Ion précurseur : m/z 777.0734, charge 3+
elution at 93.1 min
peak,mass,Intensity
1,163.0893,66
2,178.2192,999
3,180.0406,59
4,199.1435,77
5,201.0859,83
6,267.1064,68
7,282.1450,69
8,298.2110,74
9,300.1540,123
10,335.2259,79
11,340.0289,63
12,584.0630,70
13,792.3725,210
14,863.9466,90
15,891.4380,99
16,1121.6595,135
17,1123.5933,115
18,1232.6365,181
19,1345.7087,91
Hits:
- EAVVNTQELLDLLVK(gg)C(cam)ENK (probable)
PTMs: a diglycine remnant of ubiquitin on K15 and carbamidomethylation on C16
Formula: C99H169N27O35S
Theoretical neutral mass: 2328.1995 Da
Cleavages seen: 6 of 18
Source protein: Pre-mRNA-processing-splicing factor 8 (PRPF8, Q6P2Q9)
Location: 1276-1294
Measured neutral mass: 2328.198 Da
Peaks accounted for: 201.0859: b2 | 267.1064: y4-NH3²⁺ | 282.1450: b3-H2O | 300.1540: b3 | 792.3725: y5 | 891.4380: y6 | 1232.6365: y9 | 1345.7087: y10

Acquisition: Source species: Homo sapiens. Recorded for this sample: strain: HEK293T; material: cells; genotype: mysterin ATPase mutant (K2426A/K2775A) overexpression; extract: K-ε-GG ubiquitin remnant peptide enrichment. Digestion: trypsin. MS2 spectra: HCD, acquired on Orbitrap Fusion Lumos.